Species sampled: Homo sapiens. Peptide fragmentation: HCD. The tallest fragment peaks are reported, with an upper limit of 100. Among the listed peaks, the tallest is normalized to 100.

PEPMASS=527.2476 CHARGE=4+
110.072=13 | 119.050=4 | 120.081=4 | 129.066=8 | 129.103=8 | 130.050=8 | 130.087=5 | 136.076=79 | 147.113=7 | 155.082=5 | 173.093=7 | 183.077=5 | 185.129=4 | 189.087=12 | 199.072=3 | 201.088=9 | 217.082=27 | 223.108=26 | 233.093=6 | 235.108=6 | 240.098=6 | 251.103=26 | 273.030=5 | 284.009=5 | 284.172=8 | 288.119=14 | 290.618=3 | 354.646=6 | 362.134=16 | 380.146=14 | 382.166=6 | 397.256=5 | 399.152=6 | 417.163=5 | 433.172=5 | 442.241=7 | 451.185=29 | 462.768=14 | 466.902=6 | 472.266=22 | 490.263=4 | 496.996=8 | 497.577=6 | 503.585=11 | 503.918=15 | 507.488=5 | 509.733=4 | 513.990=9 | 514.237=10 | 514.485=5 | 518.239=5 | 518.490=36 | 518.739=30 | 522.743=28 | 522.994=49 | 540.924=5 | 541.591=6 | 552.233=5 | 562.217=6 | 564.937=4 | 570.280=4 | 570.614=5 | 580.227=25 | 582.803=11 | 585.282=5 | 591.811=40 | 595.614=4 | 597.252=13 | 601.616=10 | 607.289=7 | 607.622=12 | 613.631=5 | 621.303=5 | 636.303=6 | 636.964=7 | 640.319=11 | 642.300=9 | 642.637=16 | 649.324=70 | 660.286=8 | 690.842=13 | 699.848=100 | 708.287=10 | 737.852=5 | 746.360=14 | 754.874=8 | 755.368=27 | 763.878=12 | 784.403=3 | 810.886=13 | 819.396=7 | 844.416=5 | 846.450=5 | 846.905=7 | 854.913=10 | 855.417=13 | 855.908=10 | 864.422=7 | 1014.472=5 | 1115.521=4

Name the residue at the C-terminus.
K, that is, lysine.

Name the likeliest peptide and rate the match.
YSEAEQTDEELREEIHK
Probability: 99%

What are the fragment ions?
699.848 (y11++) | 136.076 (imm Y) | 649.324 (y10++) | 522.994 (precursor-NH3++++) | 591.811 (y9++) | 451.185 (b4) | 522.743 (precursor-H2O++++) | 217.082 (SE internal) | 755.368 (y12-NH3++) | 223.108 (a2) | 251.103 (b2) | 580.227 (b5) | 362.134 (b3-H2O) | 288.119 (SEA internal) | 462.768 (y7++) | 380.146 (b3) | 855.417 (y14-H2O++ isotope) | 110.072 (imm H) | 690.842 (y11-H2O++) | 189.087 (SE-CO internal) | 763.878 (y12++) | 640.319 (y10-H2O++) | 582.803 (y9-H2O++) | 708.287 (b6) | 854.913 (y14-H2O++) | 201.088 (EA internal) | 129.103 (y1-H2O) | 754.874 (y12-H2O++) | 284.172 (y2) | 819.396 (y13-H2O++) | 147.113 (y1) | 173.093 (EA-CO internal) | 233.093 (b2-H2O) | 466.902 (y11+++) | 562.217 (b5-H2O) | 433.172 (b4-H2O) | 417.163 (SEAE internal) | 397.256 (y3) | 130.087 (y1-NH3) | 552.233 (a5) | 183.077 (EA-H2O internal) | 199.072 (SE-H2O internal)